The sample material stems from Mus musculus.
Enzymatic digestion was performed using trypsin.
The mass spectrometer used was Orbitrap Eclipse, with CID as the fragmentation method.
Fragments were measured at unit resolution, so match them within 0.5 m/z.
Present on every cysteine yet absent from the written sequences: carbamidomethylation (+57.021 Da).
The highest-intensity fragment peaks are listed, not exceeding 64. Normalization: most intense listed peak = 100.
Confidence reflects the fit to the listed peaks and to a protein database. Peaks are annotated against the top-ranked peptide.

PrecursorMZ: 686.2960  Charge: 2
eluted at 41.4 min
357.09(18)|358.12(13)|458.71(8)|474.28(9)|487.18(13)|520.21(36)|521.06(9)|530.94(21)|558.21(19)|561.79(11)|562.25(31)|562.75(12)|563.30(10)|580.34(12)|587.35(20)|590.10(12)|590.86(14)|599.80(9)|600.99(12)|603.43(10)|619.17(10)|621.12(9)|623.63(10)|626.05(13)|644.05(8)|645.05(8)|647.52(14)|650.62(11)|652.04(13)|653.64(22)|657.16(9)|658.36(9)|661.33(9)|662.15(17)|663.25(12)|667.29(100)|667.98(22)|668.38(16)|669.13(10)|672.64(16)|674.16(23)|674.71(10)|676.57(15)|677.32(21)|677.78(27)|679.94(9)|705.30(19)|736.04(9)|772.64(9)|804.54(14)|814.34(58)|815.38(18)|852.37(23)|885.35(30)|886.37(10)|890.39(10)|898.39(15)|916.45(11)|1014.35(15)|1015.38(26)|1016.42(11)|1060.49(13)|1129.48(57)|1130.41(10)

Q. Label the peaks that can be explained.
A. y3 (357.09), b3 (358.12), b4 (487.18), y4 (520.21), y4 M+1 (521.06), b5 (558.21), y5 (667.29), b6 (705.30), y6 (814.34), y6 M+1 (815.38), b7 (852.37), y7 (885.35), y7 M+1 (886.37), y8 (1014.35), b8 (1015.38), b8 M+1 (1016.42), y9 (1129.48), y9 M+1 (1130.41)

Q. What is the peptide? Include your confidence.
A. LEDEAFFYHSN (confidence 99%)

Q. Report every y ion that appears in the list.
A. y3, y4, y5, y6, y7, y8 and y9.

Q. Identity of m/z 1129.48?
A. m/z 1129.48 represents y9, namely the last 9 residues (DEAFFYHSN), charge 1+.

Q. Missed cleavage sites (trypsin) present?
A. Zero missed sites.